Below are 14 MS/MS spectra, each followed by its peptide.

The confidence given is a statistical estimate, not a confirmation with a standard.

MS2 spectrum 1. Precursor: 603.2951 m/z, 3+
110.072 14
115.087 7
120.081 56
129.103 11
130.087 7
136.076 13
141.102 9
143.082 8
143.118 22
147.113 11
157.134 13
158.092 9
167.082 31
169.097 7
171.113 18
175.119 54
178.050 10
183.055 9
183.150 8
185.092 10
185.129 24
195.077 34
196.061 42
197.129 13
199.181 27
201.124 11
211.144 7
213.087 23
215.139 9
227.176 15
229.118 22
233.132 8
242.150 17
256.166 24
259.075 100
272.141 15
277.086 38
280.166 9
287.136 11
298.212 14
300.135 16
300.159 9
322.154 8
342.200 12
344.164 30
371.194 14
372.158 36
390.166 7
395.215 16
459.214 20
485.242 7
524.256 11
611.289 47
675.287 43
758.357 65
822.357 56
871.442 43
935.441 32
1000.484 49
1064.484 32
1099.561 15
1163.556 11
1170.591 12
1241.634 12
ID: EM(+15.99)IIAAVELFSEHM(+15.99)R
Estimated probability: 0.99
Other candidates: none close
Annotation:
110.07  imm(H)
120.08  imm(F)
158.09  y1-NH3
175.12  y1
213.09  b2-CH4SO
242.15  AAV internal
256.17  IAA internal
259.08  b2-H2O
277.09  b2
298.21  IIA internal
322.15  y2
342.20  VEL internal
371.19  AAVE internal
372.16  b3-H2O
390.17  b3
395.22  y3-CH4SO
459.21  y3
485.24  b4-H2O
524.26  y4-CH4SO
611.29  y5-CH4SO
675.29  y5
758.36  y6-CH4SO
822.36  y6
871.44  y7-CH4SO
935.44  y7
1000.48  y8-CH4SO
1064.48  y8
1099.56  y9-CH4SO
1163.56  y9
1170.59  y10-CH4SO
1241.63  y11-CH4SO

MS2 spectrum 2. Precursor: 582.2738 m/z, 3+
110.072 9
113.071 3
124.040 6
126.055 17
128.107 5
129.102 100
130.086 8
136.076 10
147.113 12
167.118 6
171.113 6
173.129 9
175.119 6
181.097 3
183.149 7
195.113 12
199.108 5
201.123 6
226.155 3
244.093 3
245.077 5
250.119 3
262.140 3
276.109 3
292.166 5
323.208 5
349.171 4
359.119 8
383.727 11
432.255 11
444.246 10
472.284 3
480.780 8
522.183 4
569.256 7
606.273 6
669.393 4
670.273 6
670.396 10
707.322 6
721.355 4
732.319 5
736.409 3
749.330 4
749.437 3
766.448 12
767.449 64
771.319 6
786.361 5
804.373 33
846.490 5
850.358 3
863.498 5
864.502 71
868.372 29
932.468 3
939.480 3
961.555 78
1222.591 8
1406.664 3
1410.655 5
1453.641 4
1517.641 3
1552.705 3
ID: KVDENYKPTSSM(+15.99)SDK
Estimated probability: 0.90
Other candidates: none close
Annotation:
129.10  y1-H2O
130.09  y1-NH3
136.08  imm(Y)
147.11  y1
262.14  y2
349.17  y3
569.26  b5-NH3
606.27  y6-CH4SO
670.27  y6
707.32  y7-CH4SO
732.32  b6-NH3
771.32  y7
804.37  y8-CH4SO
850.36  y8-H2O
868.37  y8
932.47  y9-CH4SO
1453.64  y13-CH4SO
1517.64  y13
1552.71  y14-CH4SO

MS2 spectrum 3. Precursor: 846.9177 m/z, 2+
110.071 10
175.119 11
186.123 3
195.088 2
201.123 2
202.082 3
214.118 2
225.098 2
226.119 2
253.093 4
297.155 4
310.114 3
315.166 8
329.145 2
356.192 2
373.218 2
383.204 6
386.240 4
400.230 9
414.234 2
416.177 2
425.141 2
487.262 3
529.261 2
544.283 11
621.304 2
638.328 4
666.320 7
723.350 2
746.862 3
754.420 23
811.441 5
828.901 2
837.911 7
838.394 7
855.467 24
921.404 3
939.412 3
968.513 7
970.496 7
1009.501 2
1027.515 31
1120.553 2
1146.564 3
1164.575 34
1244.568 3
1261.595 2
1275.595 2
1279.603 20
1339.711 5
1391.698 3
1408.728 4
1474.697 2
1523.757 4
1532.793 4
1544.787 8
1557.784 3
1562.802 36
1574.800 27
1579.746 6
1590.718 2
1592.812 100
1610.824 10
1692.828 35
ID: LSNVDHGDTPIGSPQR
Estimated probability: 0.99
Other candidates: none close
Annotation:
110.07  imm(H)
175.12  y1
186.12  NV-CO internal
195.09  HG internal
201.12  b2
202.08  SN internal
214.12  NV internal
225.10  DH-CO internal
226.12  PQ internal
253.09  DH internal
297.16  b3-H2O
310.11  DHG internal
315.17  b3
329.15  NVD internal
383.20  y3-NH3
386.24  a4
400.23  y3
414.23  b4
416.18  SNVD internal
425.14  DHGD internal
487.26  y4
529.26  b5
544.28  y5
638.33  a6
666.32  b6
746.86  y14 2+
754.42  y7
837.91  precursor-H2O 2+
855.47  y8
921.40  b9-H2O
939.41  b9
970.50  y9
1009.50  y10-H2O
1027.52  y10
1146.56  y11-H2O
1164.58  y11
1261.60  y12-H2O
1275.60  b13-H2O
1279.60  y12
1474.70  y14-H2O
1579.75  y15
1692.83  precursor

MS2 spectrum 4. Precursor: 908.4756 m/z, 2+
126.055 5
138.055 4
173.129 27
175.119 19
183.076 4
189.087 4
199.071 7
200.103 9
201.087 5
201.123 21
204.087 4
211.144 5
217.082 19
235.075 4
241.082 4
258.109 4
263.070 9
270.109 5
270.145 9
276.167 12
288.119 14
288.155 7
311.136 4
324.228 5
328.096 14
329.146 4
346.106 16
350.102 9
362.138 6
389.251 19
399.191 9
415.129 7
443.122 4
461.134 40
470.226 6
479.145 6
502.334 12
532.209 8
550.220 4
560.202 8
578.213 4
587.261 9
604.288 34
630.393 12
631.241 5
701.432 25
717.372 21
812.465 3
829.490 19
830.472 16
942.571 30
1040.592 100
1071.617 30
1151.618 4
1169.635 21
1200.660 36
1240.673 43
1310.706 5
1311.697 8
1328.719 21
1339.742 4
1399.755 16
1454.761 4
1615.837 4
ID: SLSEAQEELQAQILTR
Estimated probability: 0.99
Other candidates: none close
Annotation:
173.13  a2
175.12  y1
183.08  EA-H2O internal
189.09  SE-CO internal
199.07  SE-H2O internal
200.10  AQ internal
201.09  EA internal
201.12  b2
217.08  SE internal
258.11  QE internal
270.11  SEA-H2O internal
270.15  b3-H2O
276.17  y2
288.12  SEA internal
288.16  b3
311.14  EAQ-H2O internal
329.15  EAQ internal
389.25  y3
399.19  b4-H2O
470.23  b5-H2O
502.33  y4
630.39  y5
701.43  y6
812.47  y7-NH3
829.49  y7
942.57  y8
1071.62  y9
1200.66  y10
1310.71  y11-H2O
1311.70  y11-NH3
1328.72  y11
1399.76  y12
1615.84  y14

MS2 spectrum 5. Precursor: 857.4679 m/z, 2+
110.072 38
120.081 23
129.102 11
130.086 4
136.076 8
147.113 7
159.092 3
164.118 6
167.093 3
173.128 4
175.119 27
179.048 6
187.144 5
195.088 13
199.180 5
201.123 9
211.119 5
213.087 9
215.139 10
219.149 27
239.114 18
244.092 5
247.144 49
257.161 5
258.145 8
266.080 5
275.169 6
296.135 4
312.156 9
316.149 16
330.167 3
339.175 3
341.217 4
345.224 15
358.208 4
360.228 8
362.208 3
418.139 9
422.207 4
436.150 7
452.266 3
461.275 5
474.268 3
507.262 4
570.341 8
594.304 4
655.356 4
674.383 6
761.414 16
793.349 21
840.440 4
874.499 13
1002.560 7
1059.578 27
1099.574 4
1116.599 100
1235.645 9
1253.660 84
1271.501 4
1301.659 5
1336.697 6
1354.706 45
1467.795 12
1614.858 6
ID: VFITHGGQLSSLEAVR
Estimated probability: 0.99
Other candidates: none close
Annotation:
110.07  imm(H)
120.08  imm(F)
167.09  HG-CO internal
173.13  LS-CO internal
175.12  y1
187.14  IT-CO internal
195.09  HG internal
201.12  LS internal
211.12  TH-CO internal
215.14  IT internal
219.15  a2
239.11  TH internal
247.14  b2
257.16  y2-NH3
296.14  THG internal
312.16  SLE-H2O internal
330.17  SLE internal
345.22  y3
360.23  b3
362.21  FIT internal
461.28  b4
474.27  y4
655.36  b6
674.38  y6
761.41  y7
840.44  b8
874.50  y8
1002.56  y9
1059.58  y10
1099.57  y11-NH3
1116.60  y11
1235.65  y12-H2O
1253.66  y12
1336.70  y13-H2O
1354.71  y13
1467.80  y14
1614.86  y15

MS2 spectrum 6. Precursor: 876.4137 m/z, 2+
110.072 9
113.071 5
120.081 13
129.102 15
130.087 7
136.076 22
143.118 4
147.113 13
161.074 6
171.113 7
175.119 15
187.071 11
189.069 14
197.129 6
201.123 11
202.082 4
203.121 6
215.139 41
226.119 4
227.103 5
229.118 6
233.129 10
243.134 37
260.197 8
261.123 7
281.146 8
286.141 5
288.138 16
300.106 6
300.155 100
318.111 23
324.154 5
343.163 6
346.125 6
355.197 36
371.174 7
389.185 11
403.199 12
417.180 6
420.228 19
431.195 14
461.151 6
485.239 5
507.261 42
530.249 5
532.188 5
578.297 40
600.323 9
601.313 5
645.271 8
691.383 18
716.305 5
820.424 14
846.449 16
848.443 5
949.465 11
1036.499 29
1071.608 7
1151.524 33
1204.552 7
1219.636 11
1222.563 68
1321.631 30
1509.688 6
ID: LEGMVADSEEIASC(+57.02)LK
Estimated probability: 0.99
Other candidates: none close
Annotation:
129.10  y1-H2O
130.09  y1-NH3
143.12  VA-CO internal
147.11  y1
161.07  GM-CO internal
171.11  VA internal
187.07  EG internal
189.07  GM internal
215.14  a2
243.13  b2
260.20  y2
286.14  VAD internal
288.14  GMV internal
300.16  b3
318.11  EGM internal
346.13  SEE internal
403.20  y3-NH3
417.18  EGMV internal
420.23  y3
431.20  b4
461.15  DSEE internal
507.26  y4
578.30  y5
691.38  y6
820.42  y7
949.47  y8
1036.50  y9
1151.52  y10
1204.55  y11-H2O
1222.56  y11
1321.63  y12
1509.69  y14

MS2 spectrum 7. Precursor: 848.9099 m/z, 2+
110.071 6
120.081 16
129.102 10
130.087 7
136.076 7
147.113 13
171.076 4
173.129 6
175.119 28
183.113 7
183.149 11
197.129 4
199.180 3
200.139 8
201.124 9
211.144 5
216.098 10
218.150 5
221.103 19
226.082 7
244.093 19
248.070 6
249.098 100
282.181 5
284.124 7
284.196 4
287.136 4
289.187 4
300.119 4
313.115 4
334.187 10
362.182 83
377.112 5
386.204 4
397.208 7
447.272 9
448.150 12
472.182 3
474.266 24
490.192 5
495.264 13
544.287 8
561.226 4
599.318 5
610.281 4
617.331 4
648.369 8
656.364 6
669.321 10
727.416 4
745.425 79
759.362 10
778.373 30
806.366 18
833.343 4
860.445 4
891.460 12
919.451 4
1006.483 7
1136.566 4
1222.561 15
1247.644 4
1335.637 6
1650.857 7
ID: NESTEYLDPPSFGIK
Estimated probability: 0.90
Other candidates: none close
Annotation:
120.08  imm(F)
129.10  y1-H2O
130.09  y1-NH3
136.08  imm(Y)
147.11  y1
216.10  a2
226.08  b2-H2O
244.09  b2
313.12  b3-H2O
599.32  PPSFGI internal
648.37  y6
727.42  y7-H2O
745.43  y7
860.45  y8
1247.64  y11-H2O

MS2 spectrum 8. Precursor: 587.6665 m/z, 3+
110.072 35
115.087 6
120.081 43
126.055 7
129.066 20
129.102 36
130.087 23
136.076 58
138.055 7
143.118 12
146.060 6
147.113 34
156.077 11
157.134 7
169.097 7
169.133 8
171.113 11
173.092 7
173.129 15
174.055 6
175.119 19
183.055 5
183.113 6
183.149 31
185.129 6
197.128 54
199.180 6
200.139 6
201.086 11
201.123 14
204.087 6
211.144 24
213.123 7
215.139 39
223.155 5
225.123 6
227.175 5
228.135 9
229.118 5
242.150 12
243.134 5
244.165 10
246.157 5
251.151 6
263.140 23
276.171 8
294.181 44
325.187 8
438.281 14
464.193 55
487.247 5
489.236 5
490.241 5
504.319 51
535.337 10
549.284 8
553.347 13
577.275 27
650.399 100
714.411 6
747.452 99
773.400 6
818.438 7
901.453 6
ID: YYHIPVQLPPALRPP
Estimated probability: 0.99
Other candidates: none close
Annotation:
110.07  imm(H)
136.08  imm(Y)
213.12  y2
325.19  PVQ internal
438.28  PALR internal
464.19  b3
535.34  PPALR internal
549.28  a4
553.35  y5
577.28  b4
650.40  y6
747.45  y7
773.40  b6
901.45  b7

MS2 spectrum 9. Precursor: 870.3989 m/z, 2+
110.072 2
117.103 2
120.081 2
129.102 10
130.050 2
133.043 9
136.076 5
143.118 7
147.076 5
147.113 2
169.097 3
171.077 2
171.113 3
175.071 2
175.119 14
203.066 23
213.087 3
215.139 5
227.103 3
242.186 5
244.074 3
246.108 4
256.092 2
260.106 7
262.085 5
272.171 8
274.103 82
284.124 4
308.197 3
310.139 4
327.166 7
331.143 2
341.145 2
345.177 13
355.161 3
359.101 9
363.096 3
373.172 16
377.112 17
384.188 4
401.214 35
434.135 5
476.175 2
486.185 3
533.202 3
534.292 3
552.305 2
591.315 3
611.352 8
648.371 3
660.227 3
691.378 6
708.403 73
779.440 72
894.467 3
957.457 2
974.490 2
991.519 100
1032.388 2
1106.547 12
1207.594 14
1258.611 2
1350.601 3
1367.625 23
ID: SDAVC(+57.02)TDPDAPPLPER
Estimated probability: 0.99
Other candidates: none close
Annotation:
133.04  imm(C(cam))
143.12  AV-CO internal
169.10  AP internal
171.11  AV internal
175.07  a2
175.12  y1
203.07  b2
213.09  DP internal
227.10  PE internal
244.07  C(+57.02)T-H2O internal
246.11  a3
256.09  b3-H2O
260.11  VC(+57.02) internal
262.09  C(+57.02)T internal
274.10  b3
284.12  PDA internal
308.20  PPL internal
331.14  AVC(+57.02) internal
345.18  a4
355.16  b4-H2O
359.10  C(+57.02)TD-H2O internal
373.17  b4
377.11  C(+57.02)TD internal
384.19  y3-NH3
401.21  y3
533.20  b5
534.29  PPLPE internal
591.32  PDAPPL internal
611.35  y5
691.38  y6-NH3
708.40  y6
779.44  y7
894.47  y8
974.49  y9-NH3
991.52  y9
1032.39  b10
1106.55  y10
1207.59  y11
1350.60  y12-NH3
1367.63  y12

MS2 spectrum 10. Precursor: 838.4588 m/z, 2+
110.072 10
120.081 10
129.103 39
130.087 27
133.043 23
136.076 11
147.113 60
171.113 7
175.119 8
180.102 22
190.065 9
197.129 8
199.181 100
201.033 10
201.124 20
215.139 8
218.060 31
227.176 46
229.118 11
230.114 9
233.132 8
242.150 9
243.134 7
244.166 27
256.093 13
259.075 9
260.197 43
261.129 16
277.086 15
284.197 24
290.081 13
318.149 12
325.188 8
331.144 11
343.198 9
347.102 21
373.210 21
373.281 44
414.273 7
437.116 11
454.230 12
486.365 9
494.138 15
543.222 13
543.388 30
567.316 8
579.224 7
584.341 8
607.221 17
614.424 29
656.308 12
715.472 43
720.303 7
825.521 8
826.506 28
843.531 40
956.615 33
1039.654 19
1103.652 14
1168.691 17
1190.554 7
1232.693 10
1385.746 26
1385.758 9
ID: ILGC(+57.02)EM(+15.99)IQTAGILLK
Estimated probability: 0.99
Other candidates: none close
Annotation:
129.10  y1-H2O
130.09  y1-NH3
133.04  imm(C(cam))
147.11  y1
171.11  LG internal
190.07  GC(+57.02)-CO internal
199.18  a2
218.06  GC(+57.02) internal
227.18  b2
230.11  QT internal
233.13  M(+15.99)I-CO internal
242.15  IQ internal
259.08  EM(+15.99)-H2O internal
260.20  y2
261.13  M(+15.99)I internal
277.09  EM(+15.99) internal
284.20  b3
290.08  C(+57.02)E internal
325.19  IQT-H2O internal
331.14  LGC(+57.02) internal
343.20  IQT internal
347.10  GC(+57.02)E internal
373.28  y3
437.12  C(+57.02)EM(+15.99) internal
486.37  y4
494.14  GC(+57.02)EM(+15.99) internal
543.39  y5
614.42  y6
656.31  b6-CH4SO
715.47  y7
720.30  b6
825.52  y8-H2O
826.51  y8-NH3
843.53  y8
956.62  y9
1039.65  y10-CH4SO
1103.65  y10
1168.69  y11-CH4SO
1190.55  b11
1232.69  y11
1385.75  y13-CH4SO

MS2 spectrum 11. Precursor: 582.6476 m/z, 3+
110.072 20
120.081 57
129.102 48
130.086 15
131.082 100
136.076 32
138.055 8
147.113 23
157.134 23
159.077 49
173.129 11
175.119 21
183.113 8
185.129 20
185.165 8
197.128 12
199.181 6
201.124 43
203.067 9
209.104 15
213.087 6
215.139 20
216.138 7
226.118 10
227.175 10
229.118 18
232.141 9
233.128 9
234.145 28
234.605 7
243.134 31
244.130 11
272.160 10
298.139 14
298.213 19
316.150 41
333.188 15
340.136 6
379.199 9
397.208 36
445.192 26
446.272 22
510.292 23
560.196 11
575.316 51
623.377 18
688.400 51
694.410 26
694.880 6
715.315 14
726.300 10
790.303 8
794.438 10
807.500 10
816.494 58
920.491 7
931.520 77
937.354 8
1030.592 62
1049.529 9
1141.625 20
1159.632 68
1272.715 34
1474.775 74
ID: SAISDIEVDKIELTGR
Estimated probability: 0.99
Other candidates: none close
Annotation:
131.08  a2
157.13  AI-CO internal
159.08  b2
173.13  IS-CO internal
175.12  y1
183.11  IS-H2O internal
185.13  AI internal
197.13  LT-H2O internal
201.12  IS internal
203.07  SD internal
215.14  LT internal
229.12  DI internal
232.14  y2
243.13  IE internal
244.13  DK internal
272.16  b3
298.14  ISD-H2O internal
316.15  ISD internal
333.19  y3
445.19  SDIE internal
446.27  y4
575.32  y5
688.40  y6
794.44  y14 2+
816.49  y7
931.52  y8
1030.59  y9
1141.63  y10-H2O
1159.63  y10
1272.72  y11
1474.78  y13

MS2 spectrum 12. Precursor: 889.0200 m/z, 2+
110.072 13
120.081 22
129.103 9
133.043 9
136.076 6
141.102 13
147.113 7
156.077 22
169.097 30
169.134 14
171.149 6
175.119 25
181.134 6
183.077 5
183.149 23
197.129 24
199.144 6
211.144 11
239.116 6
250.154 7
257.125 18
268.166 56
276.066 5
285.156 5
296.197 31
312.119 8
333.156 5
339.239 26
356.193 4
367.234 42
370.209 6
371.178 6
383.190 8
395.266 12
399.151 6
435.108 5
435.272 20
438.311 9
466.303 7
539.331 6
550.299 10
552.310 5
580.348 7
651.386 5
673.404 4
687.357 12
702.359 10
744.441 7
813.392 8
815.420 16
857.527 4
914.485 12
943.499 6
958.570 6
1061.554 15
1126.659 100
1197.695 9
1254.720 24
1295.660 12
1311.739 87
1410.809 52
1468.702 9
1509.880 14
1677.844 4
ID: APVVAGGVPATLAGVSAALR
Estimated probability: 0.99
Other candidates: none close
Annotation:
141.10  a2
169.10  b2
175.12  y1
250.15  b3-H2O
268.17  b3
285.16  VAGG internal
296.20  PVV internal
339.24  a4
367.23  b4
552.31  b7
651.39  b8
673.40  y7
744.44  y8
857.53  y9
958.57  y10
1126.66  y12
1410.81  y16
1509.88  y17

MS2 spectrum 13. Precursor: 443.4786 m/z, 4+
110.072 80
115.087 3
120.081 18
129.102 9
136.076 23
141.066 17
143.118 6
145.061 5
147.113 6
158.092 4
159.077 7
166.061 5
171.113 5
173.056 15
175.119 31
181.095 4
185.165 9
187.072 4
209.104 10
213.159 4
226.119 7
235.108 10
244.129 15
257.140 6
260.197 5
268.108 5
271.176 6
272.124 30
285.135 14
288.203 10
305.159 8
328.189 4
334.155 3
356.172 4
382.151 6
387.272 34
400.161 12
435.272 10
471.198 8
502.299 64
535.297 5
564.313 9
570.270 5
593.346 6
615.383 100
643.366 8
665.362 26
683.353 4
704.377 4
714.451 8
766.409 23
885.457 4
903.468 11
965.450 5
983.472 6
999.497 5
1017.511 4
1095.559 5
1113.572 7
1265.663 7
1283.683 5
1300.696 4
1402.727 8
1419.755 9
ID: ADFHAVLNHTTEIFR
Estimated probability: 0.99
Other candidates: none close
Annotation:
110.07  imm(H)
120.08  imm(F)
158.09  y1-NH3
159.08  a2
175.12  y1
187.07  b2
305.16  y2-NH3
356.17  FHA internal
400.16  DFH internal
435.27  y3
471.20  b4
564.31  y4
665.36  y5
766.41  y6
885.46  y7-H2O
903.47  y7
999.50  y8-H2O
1017.51  y8
1113.57  y9-NH3
1283.68  y11-NH3
1300.70  y11
1419.76  y12-H2O

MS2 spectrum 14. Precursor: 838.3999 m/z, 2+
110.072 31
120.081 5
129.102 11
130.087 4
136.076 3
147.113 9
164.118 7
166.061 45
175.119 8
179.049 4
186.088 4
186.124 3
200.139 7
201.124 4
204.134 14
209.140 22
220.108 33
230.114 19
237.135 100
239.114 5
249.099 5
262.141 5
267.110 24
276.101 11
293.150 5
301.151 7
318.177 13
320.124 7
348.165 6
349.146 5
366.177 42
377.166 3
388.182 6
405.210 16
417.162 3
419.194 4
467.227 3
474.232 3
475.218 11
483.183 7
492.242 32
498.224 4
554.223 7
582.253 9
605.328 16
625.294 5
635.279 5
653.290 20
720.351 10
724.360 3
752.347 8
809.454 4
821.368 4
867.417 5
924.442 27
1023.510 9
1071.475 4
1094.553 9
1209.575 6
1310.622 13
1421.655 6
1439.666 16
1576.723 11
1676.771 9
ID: VHETDAVGFDISSNGK
Estimated probability: 0.99
Other candidates: none close
Annotation:
110.07  imm(H)
120.08  imm(F)
129.10  y1-H2O
130.09  y1-NH3
147.11  y1
186.12  y2-H2O
201.12  IS internal
204.13  y2
209.14  a2
237.14  b2
239.11  HE-CO internal
249.10  HE-H2O internal
267.11  HE internal
301.15  y3-NH3
318.18  y3
320.12  GFD internal
348.17  b3-H2O
366.18  b3
388.18  y4-NH3
405.21  y4
417.16  ETDA internal
419.19  VGFD internal
467.23  b4
474.23  y5-H2O
475.22  y5-NH3
483.18  HETD internal
492.24  y5
582.25  b5
605.33  y6
625.29  a6
635.28  b6-H2O
653.29  b6
720.35  y7
867.42  y8
924.44  y9
1023.51  y10
1071.48  b10
1094.55  y11
1209.58  y12
1310.62  y13
1421.66  y14-H2O
1439.67  y14
1576.72  y15

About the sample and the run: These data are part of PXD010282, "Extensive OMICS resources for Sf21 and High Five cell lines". Species in the dataset: Spodoptera frugiperda and Trichoplusia ni. Peptides were produced with trypsin as the protease. Peaks come from MaxQuant's processed lists, in which most multiply charged fragments are given as 1+.